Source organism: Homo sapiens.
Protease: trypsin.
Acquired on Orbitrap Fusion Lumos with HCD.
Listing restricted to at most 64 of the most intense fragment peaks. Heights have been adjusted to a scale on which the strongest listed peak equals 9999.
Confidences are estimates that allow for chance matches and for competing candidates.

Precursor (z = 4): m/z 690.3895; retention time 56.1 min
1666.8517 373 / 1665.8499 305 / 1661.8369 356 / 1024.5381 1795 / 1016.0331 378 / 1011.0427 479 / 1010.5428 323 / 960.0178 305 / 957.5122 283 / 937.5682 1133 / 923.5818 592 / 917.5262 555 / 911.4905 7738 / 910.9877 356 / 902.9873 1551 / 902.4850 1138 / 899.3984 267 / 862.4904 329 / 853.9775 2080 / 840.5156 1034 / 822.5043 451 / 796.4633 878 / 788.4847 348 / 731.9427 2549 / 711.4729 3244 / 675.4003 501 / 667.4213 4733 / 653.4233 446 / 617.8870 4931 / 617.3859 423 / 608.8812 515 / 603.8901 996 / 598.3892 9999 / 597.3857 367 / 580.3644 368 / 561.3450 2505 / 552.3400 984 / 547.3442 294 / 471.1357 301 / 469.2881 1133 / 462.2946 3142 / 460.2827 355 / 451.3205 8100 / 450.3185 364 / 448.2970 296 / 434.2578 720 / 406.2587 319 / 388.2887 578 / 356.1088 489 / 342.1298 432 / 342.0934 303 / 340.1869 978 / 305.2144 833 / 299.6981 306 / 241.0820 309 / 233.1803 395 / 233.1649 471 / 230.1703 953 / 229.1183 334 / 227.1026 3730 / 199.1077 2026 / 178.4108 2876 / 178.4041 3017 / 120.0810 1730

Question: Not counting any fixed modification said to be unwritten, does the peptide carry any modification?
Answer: Yes, the peptide is modified: a TMTpro tag on the N-terminus, a TMTpro tag on K3 and a TMTpro tag on K16.

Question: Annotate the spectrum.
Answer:
451.3205: y1
598.3892: y2
299.6981: y2(2+)
711.4729: y3
840.5156: y4
937.5682: y5
469.2881: y5(2+)
434.2578: b1
923.5818: b3
462.2946: b3(2+)
561.3450: b5(2+)
617.8870: b6(2+)
667.4213: b7(2+)
731.9427: b8(2+)
796.4633: b9(2+)
853.9775: b10(2+)
911.4905: b11(2+)
960.0178: b12(2+)
1024.5381: b13(2+)
822.5043: y4-H2O
460.2827: y5-H2O(2+)
552.3400: b5-H2O(2+)
608.8812: b6-H2O(2+)
902.4850: b11-H2O(2+)
1016.0331: b13-NH3(2+)
406.2587: a1
199.1077: internal PT
227.1026: internal PE
229.1183: internal VE
340.1869: internal PEL
342.1298: internal DPE
120.0810: imm F
305.2144: intact tag
902.9873: b11-H2O(2+) 13C

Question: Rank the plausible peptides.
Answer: (+304.21)-EGK(+304.21)PTIVEEDDPELFK(+304.21) [very strong]

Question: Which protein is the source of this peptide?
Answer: DnaJ homolog subfamily C member 8 (DNAJC8, O75937), residues 144 to 159.

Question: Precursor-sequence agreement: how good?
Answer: m/z calculated: 690.3887. Resulting error: +1.1 ppm.

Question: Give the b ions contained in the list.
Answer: b1, b3, b5, b6, b7, b8, b9, b10, b11, b12 and b13.

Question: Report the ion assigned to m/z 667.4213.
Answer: You are looking at b7(2+) at m/z 667.4213, which corresponds to the first 7 residues (EGKPTIV), charge 2+.